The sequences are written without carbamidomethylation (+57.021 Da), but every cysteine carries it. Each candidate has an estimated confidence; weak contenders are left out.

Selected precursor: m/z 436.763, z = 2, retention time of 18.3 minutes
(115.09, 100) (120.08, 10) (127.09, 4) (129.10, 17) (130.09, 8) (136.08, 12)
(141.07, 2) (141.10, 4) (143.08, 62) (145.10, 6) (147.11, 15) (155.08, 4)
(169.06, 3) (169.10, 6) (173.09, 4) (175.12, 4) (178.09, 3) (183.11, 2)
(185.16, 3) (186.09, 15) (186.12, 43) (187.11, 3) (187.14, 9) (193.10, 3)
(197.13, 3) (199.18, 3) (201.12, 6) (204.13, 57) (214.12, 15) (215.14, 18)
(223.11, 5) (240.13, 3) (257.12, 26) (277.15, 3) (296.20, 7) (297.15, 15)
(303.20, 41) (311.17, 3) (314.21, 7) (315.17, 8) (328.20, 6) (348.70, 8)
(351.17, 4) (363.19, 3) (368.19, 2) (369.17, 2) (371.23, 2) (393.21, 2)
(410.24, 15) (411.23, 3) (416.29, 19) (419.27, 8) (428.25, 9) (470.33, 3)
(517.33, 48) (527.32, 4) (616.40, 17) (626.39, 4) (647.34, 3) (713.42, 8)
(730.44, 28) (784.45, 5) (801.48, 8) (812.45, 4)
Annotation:
y1: 147.11
y2: 204.13
y3: 303.20
y4: 416.29
y5: 517.33
y6: 616.40
y7: 730.44
y8: 801.48
b2: 143.08
b3: 257.12
y1-18: 129.10
y1-17: 130.09
y2-18: 186.12
y2-17: 187.11
y7-17: 713.42
y8-17: 784.45
a2: 115.09
prec-17(2+): 428.25
int VT-18: 183.11
int AN: 186.09
int TL-28: 187.14
int TL-18: 197.13
int VT: 201.12
int NV: 214.12
int TL: 215.14
int VTL-18: 296.20
int NVT-18: 297.15
int VTL: 314.21
int NVT: 315.17
int TLVG: 371.23
Putative IDs:
1. AANVTLVGK (prob. 0.99)
Mods: none | Molecular formula: C38H69N11O12 | Cleavages seen: 8 of 8

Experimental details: The proteins had been digested by trypsin. The peptide ions were fragmented by HCD; the mass spectrometer was Q Exactive HF.